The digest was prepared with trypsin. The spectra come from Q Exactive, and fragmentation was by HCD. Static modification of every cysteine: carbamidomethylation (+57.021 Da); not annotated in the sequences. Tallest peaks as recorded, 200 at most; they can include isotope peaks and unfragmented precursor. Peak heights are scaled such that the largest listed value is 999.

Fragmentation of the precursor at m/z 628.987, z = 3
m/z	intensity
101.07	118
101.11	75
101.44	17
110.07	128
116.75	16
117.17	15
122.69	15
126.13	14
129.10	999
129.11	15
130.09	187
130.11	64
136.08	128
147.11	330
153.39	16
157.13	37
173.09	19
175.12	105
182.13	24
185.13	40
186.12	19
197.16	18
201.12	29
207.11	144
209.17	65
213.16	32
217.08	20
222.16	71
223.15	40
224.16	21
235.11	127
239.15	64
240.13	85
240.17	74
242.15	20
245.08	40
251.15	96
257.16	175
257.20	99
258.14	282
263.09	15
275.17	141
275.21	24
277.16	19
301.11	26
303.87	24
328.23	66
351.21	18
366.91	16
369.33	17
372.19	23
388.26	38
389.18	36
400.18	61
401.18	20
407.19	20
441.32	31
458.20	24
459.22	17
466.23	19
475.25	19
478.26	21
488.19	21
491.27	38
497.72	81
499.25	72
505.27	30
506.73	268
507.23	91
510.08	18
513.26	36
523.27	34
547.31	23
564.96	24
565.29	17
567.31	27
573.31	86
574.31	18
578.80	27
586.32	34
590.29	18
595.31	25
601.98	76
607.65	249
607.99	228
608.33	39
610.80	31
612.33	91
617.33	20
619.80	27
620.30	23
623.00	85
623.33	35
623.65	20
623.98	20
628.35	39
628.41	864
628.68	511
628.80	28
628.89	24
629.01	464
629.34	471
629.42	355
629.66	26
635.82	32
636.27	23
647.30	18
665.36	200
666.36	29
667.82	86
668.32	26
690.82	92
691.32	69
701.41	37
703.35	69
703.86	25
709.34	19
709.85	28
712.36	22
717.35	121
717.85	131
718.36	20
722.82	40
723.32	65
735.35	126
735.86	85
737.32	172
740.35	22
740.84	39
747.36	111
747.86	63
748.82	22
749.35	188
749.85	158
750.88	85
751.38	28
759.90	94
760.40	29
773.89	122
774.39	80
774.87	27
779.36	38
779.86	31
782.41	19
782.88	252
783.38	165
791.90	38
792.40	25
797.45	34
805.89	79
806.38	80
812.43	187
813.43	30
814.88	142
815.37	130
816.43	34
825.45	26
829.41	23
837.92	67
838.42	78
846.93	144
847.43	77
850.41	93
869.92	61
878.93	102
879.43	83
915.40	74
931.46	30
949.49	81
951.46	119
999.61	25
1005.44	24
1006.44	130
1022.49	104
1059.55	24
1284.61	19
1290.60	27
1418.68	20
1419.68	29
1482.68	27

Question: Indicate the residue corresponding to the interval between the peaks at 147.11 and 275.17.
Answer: Measured gap 128.06 versus residue mass 128.06: a match to glutamine (Q).

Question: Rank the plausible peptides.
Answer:
- KKALSNM[Oxidation]M[Oxidation]HFGGYIQK - confident, 99%

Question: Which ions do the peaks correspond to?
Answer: 101.07 (Q immonium); 101.11 (a1); 110.07 (H immonium); 129.10 (b2++); 130.09 (y1-NH3); 136.08 (Y immonium); 147.11 (y1); 157.13 (int AL-CO); 185.13 (int AL); 201.12 (int LS); 240.17 (b2-NH3); 242.15 (int IQ); 257.16 (y2-H2O); 257.20 (b2); 258.14 (y2-NH3); 275.17 (y2); 277.16 (int YI); 328.23 (b3); 388.26 (y3); 441.32 (b4); 475.25 (y8++); 607.65 (precursor-CH4SO+++); 607.99 (precursor-CH4SO+++ 13C); 610.80 (b10++); 665.36 (y6); 666.36 (y6 13C); 667.82 (b12++); 668.32 (b12++ 13C); 690.82 (y12-CH4SO++); 691.32 (y12-CH4SO++ 13C); 722.82 (y12++); 723.32 (y12++ 13C); 740.35 (b13-H2O++); 740.84 (b13-NH3++); 747.36 (y13-CH4SO++); 747.86 (y13-CH4SO++ 13C); 749.35 (b13++); 749.85 (b13++ 13C); 779.36 (y13++); 779.86 (y13++ 13C); 782.88 (y14-CH4SO++); 783.38 (y14-CH4SO++ 13C); 805.89 (b14++); 812.43 (y7); 813.43 (y7 13C); 814.88 (y14++); 846.93 (y15-CH4SO++); 847.43 (y15-CH4SO++ 13C); 869.92 (b15++); 878.93 (y15++); 879.43 (y15++ 13C); 949.49 (y8)